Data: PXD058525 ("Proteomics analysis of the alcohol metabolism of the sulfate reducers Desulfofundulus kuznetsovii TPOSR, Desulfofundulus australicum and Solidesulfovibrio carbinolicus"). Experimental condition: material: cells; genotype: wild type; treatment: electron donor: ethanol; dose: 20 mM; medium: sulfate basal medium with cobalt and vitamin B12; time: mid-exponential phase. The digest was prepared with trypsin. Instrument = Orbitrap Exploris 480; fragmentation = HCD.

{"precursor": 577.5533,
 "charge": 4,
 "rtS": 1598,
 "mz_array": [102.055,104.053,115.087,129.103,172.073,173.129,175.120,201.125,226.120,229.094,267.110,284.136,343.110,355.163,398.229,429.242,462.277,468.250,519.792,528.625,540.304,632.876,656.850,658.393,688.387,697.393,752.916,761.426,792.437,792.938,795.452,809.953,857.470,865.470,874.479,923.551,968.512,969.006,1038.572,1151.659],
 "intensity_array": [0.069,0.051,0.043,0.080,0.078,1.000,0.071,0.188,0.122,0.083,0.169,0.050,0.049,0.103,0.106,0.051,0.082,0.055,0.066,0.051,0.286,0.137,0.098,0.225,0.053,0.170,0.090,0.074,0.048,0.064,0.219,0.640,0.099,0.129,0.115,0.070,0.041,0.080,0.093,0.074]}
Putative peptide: SLGNGMEPQEIIDKHGAEILR - 0.99
Cleavages seen: 13 of 20
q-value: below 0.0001
Protein match: Isoleucine--tRNA ligase (ileS, A0A4P6HQX8)
Location: 613-633
Peak annotations:
173.13,a2+
809.95,y14++
540.30,y14+++
658.39,y6+
795.45,y7+
201.13,b2+
697.39,y12++
632.88,y11++
865.47,y15-H2O++
226.12,int(PQ)
874.48,y15++
398.23,y7++
355.16,b4-NH3+
1038.57,y9+
752.92,y13-NH3++
229.09,int(GNG)
462.28,y8++
969.01,y17++ M+1
172.07,int(GN)
1151.66,y10+
761.43,y13++
175.12,y1+
923.55,y8+
102.06,Imm-E
519.79,y9++
468.25,int(PQEI)
688.39,y12-H2O++
104.05,Imm-M
968.51,y17++